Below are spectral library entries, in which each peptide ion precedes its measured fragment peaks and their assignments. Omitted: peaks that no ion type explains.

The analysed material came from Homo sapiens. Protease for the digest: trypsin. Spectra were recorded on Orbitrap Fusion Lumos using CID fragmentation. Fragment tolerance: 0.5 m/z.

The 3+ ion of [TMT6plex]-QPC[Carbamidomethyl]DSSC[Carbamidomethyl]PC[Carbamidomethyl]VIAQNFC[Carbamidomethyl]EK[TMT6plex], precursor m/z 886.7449
peak 358.27 17 [b1]
peak 376.32 19 [y1]
peak 505.35 13 [y2]
peak 527.71 11 [y6(2+)]
peak 563.32 15 [y7(2+)]
peak 619.88 7 [y8(2+)]
peak 647.33 7 [y3-H2O]
peak 661.32 15 [b9(2+)]
peak 665.35 92 [y3]
peak 669.36 9 [y9(2+)]
peak 701.82 4 [b10-H2O(2+)]
peak 710.91 42 [b10(2+)]
peak 730.44 7 [b4]
peak 767.41 64 [b11(2+)]
peak 794.19 10 [b12-H2O(2+)]
peak 798.01 44 [y11(2+)]
peak 802.98 51 [b12(2+)]
peak 812.49 49 [y4]
peak 817.40 6 [b5]
peak 867.03 5 [b13(2+)]
peak 904.45 10 [b6]
peak 908.57 5 [y5-H2O]
peak 923.99 25 [b14(2+)]
peak 926.51 63 [y5]
peak 927.57 6 [y5+i]
peak 997.64 100 [b15(2+)]
peak 1037.56 14 [y6-NH3]
peak 1054.60 38 [y6]
peak 1055.52 6 [y6+i]
peak 1064.47 87 [b7]
peak 1065.50 12 [b7+i]
peak 1077.63 5 [b16(2+)]
peak 1108.53 15 [y7-NH3]
peak 1125.62 58 [y7]
peak 1126.55 10 [y7+i]
peak 1142.12 10 [b17(2+) or y17-H2O(2+)]
peak 1150.92 5 [y17(2+)]
peak 1221.62 8 [y8-NH3]
peak 1238.70 23 [y8]
peak 1321.54 6 [b9]
peak 1420.68 27 [b10]
peak 1533.72 20 [b11]
peak 1534.68 5 [b11+i]
peak 1604.73 17 [b12]
peak 1732.76 5 [b13]
ID confidence: 99%